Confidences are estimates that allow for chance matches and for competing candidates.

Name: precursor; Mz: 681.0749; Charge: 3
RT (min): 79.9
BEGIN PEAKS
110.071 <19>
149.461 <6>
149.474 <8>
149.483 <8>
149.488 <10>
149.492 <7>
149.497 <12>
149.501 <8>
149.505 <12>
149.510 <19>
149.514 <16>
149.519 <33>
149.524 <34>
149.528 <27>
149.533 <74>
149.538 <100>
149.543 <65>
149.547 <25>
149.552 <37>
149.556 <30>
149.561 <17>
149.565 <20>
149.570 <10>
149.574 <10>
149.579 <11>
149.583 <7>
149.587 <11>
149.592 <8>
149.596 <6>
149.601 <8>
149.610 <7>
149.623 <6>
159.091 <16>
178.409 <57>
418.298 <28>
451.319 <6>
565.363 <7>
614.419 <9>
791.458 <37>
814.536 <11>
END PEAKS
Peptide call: [TMTpro]-IPVLSWIHPENK[TMTpro] 0.99
Mods: a TMTpro tag on the N-terminus and a TMTpro tag on K12
Formula: C84[13C]14H155N19[15N]4O23
Precursor mass error: +0.6 ppm
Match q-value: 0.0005
Species: Homo sapiens
Neutral mass: 2040.203 Da
Stretches of unproven order: P2-V3, L4-S5, W6-H8, P9-E10
Fragment assignments:
BEGIN PEAKS
110.071 <19> <immonium H>
149.461 <6> <n/a>
149.474 <8> <n/a>
149.483 <8> <n/a>
149.488 <10> <n/a>
149.492 <7> <n/a>
149.497 <12> <n/a>
149.501 <8> <n/a>
149.505 <12> <n/a>
149.510 <19> <n/a>
149.514 <16> <n/a>
149.519 <33> <n/a>
149.524 <34> <n/a>
149.528 <27> <n/a>
149.533 <74> <n/a>
149.538 <100> <n/a>
149.543 <65> <n/a>
149.547 <25> <n/a>
149.552 <37> <n/a>
149.556 <30> <n/a>
149.561 <17> <n/a>
149.565 <20> <n/a>
149.570 <10> <n/a>
149.574 <10> <n/a>
149.579 <11> <n/a>
149.583 <7> <n/a>
149.587 <11> <n/a>
149.592 <8> <n/a>
149.596 <6> <n/a>
149.601 <8> <n/a>
149.610 <7> <n/a>
149.623 <6> <n/a>
159.091 <16> <immonium W>
178.409 <57> <n/a>
418.298 <28> <b(1)>
451.319 <6> <y(1)>
565.363 <7> <y(2)>
614.419 <9> <b(3)>
791.458 <37> <y(4)>
814.536 <11> <b(5)>
END PEAKS

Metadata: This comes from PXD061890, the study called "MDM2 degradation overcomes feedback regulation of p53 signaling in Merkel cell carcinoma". Material from Homo sapiens was analysed. The digestion used trypsin. Fragmentation: HCD; instrument: Orbitrap Fusion Lumos.